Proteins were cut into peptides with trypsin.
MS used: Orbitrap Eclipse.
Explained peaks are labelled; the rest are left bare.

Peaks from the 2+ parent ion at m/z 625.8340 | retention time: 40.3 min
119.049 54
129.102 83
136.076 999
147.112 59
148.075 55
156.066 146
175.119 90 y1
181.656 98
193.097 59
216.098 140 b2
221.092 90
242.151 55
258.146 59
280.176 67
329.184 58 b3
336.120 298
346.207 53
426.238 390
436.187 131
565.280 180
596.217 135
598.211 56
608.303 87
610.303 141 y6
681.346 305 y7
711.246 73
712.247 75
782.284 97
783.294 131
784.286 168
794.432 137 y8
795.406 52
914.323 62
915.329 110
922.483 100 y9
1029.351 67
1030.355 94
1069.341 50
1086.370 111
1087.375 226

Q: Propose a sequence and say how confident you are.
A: TNLQIAGPSHGR
P(correct): 99%
Runners-up: none